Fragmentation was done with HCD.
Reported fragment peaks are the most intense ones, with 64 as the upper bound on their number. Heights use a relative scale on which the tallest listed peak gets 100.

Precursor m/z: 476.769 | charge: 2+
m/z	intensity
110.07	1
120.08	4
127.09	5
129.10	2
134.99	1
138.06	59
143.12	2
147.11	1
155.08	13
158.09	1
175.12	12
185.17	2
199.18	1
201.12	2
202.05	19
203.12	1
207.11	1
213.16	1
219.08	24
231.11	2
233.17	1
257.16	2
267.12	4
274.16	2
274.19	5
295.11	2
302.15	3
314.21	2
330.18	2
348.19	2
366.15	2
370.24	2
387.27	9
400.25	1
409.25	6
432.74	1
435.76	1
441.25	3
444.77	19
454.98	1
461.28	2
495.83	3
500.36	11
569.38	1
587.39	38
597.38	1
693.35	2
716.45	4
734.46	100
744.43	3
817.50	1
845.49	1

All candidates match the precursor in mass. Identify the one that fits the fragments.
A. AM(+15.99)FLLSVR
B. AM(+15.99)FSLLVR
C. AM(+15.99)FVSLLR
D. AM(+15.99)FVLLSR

Final answer: B, AM(+15.99)FSLLVR. b and y ions that find a matching peak: 7 for A, 9 for B, 6 for C and 6 for D.

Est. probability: 0.99
Fragment assignments:
120.08  immonium F
155.08  b2-CH4SO
158.09  y1-NH3
175.12  y1
185.17  internal-LV-CO
201.12  internal-SL
213.16  internal-LV
219.08  b2
257.16  y2-NH3
267.12  internal-M(+15.99)F-CO
274.19  y2
295.11  internal-M(+15.99)F
302.15  b3-CH4SO
314.21  internal-SLL
330.18  internal-FSL-H2O
348.19  internal-FSL
366.15  b3
370.24  y3-NH3
387.27  y3
409.25  y7-CH4SO²⁺
432.74  y7-NH3²⁺
441.25  y7²⁺
444.77  p-CH4SO²⁺
461.28  internal-FSLL
500.36  y4
569.38  y5-H2O
587.39  y5
716.45  y6-H2O
734.46  y6
817.50  y7-CH4SO